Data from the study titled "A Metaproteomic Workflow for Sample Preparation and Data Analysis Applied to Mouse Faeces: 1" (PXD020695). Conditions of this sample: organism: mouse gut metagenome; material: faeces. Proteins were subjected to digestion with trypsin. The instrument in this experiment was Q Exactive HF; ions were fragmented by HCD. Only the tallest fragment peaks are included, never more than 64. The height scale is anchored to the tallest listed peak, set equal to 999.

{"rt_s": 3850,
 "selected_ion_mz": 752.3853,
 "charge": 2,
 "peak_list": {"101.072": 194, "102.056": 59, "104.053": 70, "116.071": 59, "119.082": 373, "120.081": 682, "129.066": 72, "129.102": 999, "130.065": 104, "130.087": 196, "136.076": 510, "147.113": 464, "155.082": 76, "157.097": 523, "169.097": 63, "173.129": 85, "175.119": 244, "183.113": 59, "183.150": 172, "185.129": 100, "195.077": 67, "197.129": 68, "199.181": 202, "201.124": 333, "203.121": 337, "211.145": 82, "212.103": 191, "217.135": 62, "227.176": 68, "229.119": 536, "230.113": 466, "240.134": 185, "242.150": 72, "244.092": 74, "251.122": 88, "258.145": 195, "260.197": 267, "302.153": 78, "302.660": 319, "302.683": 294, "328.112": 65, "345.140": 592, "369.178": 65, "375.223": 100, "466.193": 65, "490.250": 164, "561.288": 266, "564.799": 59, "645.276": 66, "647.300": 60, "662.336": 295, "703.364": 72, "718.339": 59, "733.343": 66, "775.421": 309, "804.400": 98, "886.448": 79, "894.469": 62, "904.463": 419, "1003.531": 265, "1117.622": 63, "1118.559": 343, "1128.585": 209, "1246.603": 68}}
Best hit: GVTQDVELTADDLK
ID confidence: 0.99
Molecular formula: C63H106N16O26
Precursor mass error: +6.4 ppm
Bonds covered: 12 of 13
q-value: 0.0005
Precursor neutral mass: 1502.756 Da
Residues the ladder does not order: G1-V2
Explained peaks:
101.072: imm(Q)
102.056: imm(E)
129.102: a2
130.087: y1-NH3
147.113: y1
157.097: b2
173.129: internal VT-CO
183.113: internal VT-H2O
201.124: internal VT
212.103: internal TQ-H2O
229.119: internal VE
230.113: internal TQ
240.134: b3-H2O
244.092: internal QD
258.145: b3
260.197: y2
345.140: internal TQD
369.178: b4-NH3
375.223: y3
490.250: y4
561.288: y5
662.336: y6
775.421: y7
886.448: y8-H2O
904.463: y8
1003.531: y9
1118.559: y10